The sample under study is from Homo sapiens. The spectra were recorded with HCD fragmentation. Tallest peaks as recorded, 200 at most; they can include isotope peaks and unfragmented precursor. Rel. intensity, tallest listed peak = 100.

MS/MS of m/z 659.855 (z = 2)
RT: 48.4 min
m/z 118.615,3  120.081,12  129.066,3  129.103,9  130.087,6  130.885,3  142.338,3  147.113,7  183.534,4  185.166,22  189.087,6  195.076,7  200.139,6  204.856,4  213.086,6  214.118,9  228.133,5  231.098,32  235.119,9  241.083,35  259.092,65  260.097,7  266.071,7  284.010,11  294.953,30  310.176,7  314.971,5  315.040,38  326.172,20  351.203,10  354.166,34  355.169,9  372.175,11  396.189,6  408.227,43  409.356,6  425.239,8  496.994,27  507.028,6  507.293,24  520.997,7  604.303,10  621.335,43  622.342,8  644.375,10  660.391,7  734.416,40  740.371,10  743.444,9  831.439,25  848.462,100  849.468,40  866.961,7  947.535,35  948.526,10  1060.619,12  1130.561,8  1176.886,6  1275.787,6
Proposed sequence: EELVNLNVGGFK (prob. 0.99)
Mods: none
Protein: Delayed-rectifier potassium channel regulatory subunit KCNS3 (KCNS3, Q9BQ31)
Residues the ladder does not order: G10-F11
Peak labels: 120.081 is imm(F) | 129.103 is y(1)-18 | 130.087 is y(1)-17 | 147.113 is y(1) | 200.139 is internal NL-28 | 214.118 is internal VN | 228.133 is internal NL | 231.098 is a(2) | 241.083 is b(2)-18 | 259.092 is b(2) | 260.097 is b(2) iso1 | 351.203 is y(3) | 354.166 is b(3)-18 | 355.169 is b(3)-18 iso1 | 372.175 is b(3) | 408.227 is y(4) | 507.293 is y(5) | 621.335 is y(6) | 622.342 is y(6) iso1 | 734.416 is y(7) | 831.439 is y(8)-17 | 848.462 is y(8) | 849.468 is y(8) iso1 | 947.535 is y(9) | 1060.619 is y(10)